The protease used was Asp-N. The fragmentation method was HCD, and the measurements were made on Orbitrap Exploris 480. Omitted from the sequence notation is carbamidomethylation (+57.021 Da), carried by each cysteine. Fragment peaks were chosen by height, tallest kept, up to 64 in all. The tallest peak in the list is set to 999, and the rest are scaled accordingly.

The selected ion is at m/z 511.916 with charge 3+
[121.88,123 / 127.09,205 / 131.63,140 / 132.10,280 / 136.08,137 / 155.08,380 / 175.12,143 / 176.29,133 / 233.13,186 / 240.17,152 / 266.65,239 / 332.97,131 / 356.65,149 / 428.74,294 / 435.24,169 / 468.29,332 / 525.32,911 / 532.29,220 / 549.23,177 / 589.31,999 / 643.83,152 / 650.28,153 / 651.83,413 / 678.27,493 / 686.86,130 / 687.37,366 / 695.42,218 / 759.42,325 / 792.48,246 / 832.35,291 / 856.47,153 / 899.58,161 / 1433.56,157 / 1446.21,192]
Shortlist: {"PYSSNEPGIGPLM(ox)R": "high, 99%"}
Modifications: oxidation on M13
Matched intensity: 70%
Bonds covered: 8 of 13
Assignments: 127.09 is internal PG-CO, 136.08 is immonium Y, 155.08 is internal PG, 175.12 is y(1), 233.13 is a(2), 266.65 is y(4)²⁺, 428.74 is y(8)²⁺, 435.24 is y(3), 468.29 is y(4)-CH4SO, 525.32 is y(5)-CH4SO, 532.29 is y(4), 549.23 is b(5), 589.31 is y(5), 650.28 is a(6), 678.27 is b(6), 695.42 is y(7)-CH4SO, 759.42 is y(7), 792.48 is y(8)-CH4SO, 832.35 is b(8), 856.47 is y(8)